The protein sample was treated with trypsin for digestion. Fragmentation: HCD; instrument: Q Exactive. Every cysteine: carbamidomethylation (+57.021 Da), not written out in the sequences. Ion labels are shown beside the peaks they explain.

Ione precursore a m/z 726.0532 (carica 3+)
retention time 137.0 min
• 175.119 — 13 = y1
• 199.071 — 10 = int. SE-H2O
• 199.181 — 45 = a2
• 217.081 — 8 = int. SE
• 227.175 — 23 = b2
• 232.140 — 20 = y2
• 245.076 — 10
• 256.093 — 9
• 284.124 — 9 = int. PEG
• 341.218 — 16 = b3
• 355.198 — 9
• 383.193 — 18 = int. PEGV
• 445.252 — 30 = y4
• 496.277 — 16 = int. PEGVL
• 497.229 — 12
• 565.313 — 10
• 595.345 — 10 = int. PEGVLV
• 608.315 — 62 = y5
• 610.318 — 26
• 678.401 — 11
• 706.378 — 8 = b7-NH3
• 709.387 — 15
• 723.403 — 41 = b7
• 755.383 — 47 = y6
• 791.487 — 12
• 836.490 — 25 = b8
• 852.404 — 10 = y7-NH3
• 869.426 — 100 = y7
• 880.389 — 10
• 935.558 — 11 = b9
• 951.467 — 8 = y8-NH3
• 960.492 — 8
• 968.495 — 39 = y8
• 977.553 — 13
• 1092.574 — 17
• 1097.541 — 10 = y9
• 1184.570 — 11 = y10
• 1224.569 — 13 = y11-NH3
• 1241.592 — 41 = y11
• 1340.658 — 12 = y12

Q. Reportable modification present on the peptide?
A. No modifications to list.

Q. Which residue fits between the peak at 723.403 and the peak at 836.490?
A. A residue mass of 113.084, that of leucine or isoleucine (L/I), matches the observed gap of 113.087.

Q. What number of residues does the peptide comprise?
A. 20 residues in total.

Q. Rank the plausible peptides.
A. IINPEGVLVGSEVNFYNVGR
Assignment confidence: 99%

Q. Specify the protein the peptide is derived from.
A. Alkyl hydroperoxide reductase C (ahpC1, O66779), residues 142 to 161.

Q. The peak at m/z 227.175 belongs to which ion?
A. The peak at m/z 227.175 is the ion b2, which here means the first 2 residues (II), charge 1+.